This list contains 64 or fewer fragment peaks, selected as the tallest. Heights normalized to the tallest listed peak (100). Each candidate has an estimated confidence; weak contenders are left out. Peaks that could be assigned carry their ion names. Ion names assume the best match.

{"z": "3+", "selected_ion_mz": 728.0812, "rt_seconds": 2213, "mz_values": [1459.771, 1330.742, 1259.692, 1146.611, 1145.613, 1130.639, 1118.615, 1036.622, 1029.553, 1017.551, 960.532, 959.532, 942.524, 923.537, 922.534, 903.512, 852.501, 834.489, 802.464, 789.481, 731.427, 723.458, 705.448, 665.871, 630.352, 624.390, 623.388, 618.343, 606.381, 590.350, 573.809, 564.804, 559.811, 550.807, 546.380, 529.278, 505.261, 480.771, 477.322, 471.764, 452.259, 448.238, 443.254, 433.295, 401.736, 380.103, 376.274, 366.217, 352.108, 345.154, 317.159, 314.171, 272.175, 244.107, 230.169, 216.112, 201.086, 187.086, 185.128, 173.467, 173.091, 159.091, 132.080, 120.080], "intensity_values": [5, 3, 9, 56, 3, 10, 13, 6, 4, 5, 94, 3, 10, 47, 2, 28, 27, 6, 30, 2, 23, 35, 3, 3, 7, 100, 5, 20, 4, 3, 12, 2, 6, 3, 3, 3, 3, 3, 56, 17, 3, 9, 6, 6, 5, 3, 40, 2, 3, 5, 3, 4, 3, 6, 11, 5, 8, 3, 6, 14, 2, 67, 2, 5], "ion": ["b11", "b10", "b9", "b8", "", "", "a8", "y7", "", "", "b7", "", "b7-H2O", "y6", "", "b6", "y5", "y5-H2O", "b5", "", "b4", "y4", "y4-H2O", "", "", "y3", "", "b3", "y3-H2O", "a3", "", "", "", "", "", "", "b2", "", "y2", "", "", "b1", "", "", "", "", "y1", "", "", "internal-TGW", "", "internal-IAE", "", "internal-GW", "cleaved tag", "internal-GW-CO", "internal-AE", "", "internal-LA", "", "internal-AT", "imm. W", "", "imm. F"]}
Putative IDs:
- (+229.16)-W(+31.99)GILATGWIAEVFTK(+229.16) (probable)
Elemental formula: C99[13C]8H162N20[15N]2O26
Monoisotopic mass: 2181.2240 Da
Share of listed intensity explained: 84%
Cleavages seen: 14 of 14
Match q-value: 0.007
Observed mass: 2181.222 Da
Order not shown by the fragments: none

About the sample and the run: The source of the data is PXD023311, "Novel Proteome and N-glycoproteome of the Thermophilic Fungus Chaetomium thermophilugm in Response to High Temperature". Source organism: Thermochaetoides thermophila. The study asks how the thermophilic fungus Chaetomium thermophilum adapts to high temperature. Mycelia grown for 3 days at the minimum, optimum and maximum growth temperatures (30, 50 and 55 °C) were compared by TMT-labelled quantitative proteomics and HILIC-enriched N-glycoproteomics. Conditions of this sample: strain: CGMCC 3.17990; material: mycelium; medium: CCM medium; time: 3 days growth; temperature: 30, 50 and 55 °C mixed in one TMT set; fraction: 12. The proteins underwent trypsin digestion. MS/MS on Q Exactive Plus, fragmentation by HCD.